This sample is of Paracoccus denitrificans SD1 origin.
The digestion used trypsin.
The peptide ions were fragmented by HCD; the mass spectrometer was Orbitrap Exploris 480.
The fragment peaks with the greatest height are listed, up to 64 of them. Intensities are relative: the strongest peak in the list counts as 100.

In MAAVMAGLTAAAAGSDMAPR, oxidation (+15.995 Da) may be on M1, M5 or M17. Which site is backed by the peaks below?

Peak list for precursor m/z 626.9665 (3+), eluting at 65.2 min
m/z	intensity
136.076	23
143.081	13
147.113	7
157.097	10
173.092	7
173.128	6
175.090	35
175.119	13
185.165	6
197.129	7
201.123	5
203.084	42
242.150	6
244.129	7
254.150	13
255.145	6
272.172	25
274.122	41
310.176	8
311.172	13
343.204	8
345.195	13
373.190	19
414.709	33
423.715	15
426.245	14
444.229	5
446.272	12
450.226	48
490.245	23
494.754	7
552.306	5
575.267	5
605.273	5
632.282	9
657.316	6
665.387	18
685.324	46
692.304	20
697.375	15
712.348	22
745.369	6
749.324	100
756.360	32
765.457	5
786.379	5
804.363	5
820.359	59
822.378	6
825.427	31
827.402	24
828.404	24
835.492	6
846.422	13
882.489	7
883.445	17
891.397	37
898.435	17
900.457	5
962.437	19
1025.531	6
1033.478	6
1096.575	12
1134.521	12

Putting the modification on M17 matches y7 at 749.324, y8 at 820.359 and y9 at 891.397; putting it on M5 does not. Fits M17, not M1: b2 at 203.084, y7 at 749.324 and y8 at 820.359. Assigned site M17: MAAVMAGLTAAAAGSDM(ox)APR.

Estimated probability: 0.99
Fragment annotation:
| m/z | ion |
|---|---|
| 175.119 | y1 |
| 272.172 | y2 |
| 343.204 | y3 |
| 490.245 | y4 |
| 605.273 | y5 |
| 692.304 | y6 |
| 749.324 | y7 |
| 820.359 | y8 |
| 891.397 | y9 |
| 962.437 | y10 |
| 1033.478 | y11 |
| 1134.521 | y12 |
| 203.084 | b2 |
| 274.122 | b3 |
| 373.190 | b4 |
| 575.267 | b6 |
| 632.282 | b7 |
| 745.369 | b8 |
| 846.422 | b9 |
| 255.145 | y2-NH3 |
| 426.245 | y4-CH4SO |
| 685.324 | y7-CH4SO |
| 756.360 | y8-CH4SO |
| 827.402 | y9-CH4SO |
| 898.435 | y10-CH4SO |
| 828.404 | b9-H2O |
| 175.090 | a2 |
| 345.195 | a4 |
| 143.081 | AA internal |
| 173.092 | TA internal |
| 242.150 | AAV internal |
| 244.129 | TAA internal |